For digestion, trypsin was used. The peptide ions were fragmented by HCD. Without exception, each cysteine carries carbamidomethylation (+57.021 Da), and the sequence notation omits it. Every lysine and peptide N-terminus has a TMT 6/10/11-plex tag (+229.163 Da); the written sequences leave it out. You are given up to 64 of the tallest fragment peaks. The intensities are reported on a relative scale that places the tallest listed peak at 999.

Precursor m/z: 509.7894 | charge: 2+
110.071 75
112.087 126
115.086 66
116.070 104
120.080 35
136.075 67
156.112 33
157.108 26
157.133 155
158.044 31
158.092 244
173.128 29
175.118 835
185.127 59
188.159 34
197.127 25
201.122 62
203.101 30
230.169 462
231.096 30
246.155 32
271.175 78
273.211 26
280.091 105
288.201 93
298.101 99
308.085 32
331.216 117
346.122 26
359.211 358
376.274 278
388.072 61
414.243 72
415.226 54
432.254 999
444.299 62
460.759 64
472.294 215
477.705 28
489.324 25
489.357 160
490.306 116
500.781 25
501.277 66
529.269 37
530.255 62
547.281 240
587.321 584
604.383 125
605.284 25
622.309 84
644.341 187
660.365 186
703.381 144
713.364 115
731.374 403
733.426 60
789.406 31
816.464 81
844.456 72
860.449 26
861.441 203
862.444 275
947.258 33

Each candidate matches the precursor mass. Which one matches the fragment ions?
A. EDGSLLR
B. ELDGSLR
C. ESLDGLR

Answer: B
b and y ions matched to peaks: 6 for A, 11 for B and 6 for C.

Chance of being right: 99%
Peaks accounted for: 175.118 -> y1+ | 288.201 -> y2+ | 432.254 -> y4+ | 547.281 -> y5+ | 660.365 -> y6+ | 359.211 -> b1+ | 472.294 -> b2+ | 587.321 -> b3+ | 644.341 -> b4+ | 731.374 -> b5+ | 844.456 -> b6+ | 157.108 -> y1-H2O+ | 158.092 -> y1-NH3+ | 271.175 -> y2-NH3+ | 414.243 -> y4-H2O+ | 415.226 -> y4-NH3+ | 529.269 -> y5-H2O+ | 530.255 -> y5-NH3+ | 713.364 -> b5-H2O+ | 331.216 -> a1+ | 444.299 -> a2+ | 703.381 -> a5+ | 816.464 -> a6+ | 500.781 -> precursor-H2O++ | 501.277 -> precursor-NH3++ | 173.128 -> internal SL-CO | 201.122 -> internal SL | 112.087 -> immonium R-NH3 | 230.169 -> tag ion